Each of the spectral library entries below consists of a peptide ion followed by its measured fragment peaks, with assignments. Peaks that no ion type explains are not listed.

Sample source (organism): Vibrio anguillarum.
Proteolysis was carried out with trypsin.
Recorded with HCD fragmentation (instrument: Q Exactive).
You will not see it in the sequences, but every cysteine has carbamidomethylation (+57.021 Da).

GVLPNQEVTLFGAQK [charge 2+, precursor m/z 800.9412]
- 120.08=49 [F immonium]
- 129.07=13 [internal-GA]
- 129.10=82 [a2]
- 130.09=19 [y1-NH3]
- 147.11=37 [y1]
- 157.10=49 [b2]
- 183.15=12 [internal-LP-CO]
- 184.11=19 [internal-PN-CO]
- 185.17=30 [internal-VL-CO]
- 200.10=15 [internal-AQ]
- 201.12=17 [internal-VT]
- 211.14=14 [internal-LP]
- 212.10=100 [internal-PN]
- 213.16=17 [internal-VL]
- 243.11=18 [internal-NQ]
- 257.16=19 [y2-H2O]
- 258.11=15 [internal-QE]
- 258.15=29 [y2-NH3]
- 270.18=17 [b3]
- 275.17=19 [y2]
- 340.16=53 [internal-PNQ]
- 346.21=13 [y3]
- 357.18=10 [internal-QEV]
- 372.15=10 [internal-NQE]
- 403.23=64 [y4]
- 469.20=43 [internal-PNQE]
- 550.30=56 [y5]
- 551.80=12 [y10-H2O++]
- 568.27=17 [internal-PNQEV]
- 657.84=16 [y12-NH3++]
- 663.38=27 [y6]
- 666.35=62 [y12++]
- 722.89=12 [y13++]
- 764.43=59 [y7]
- 863.50=42 [y8]
- 992.54=26 [y9]
- 1120.61=17 [y10]
- 1234.65=14 [y11]
- 1331.70=24 [y12]
Match probability: 0.99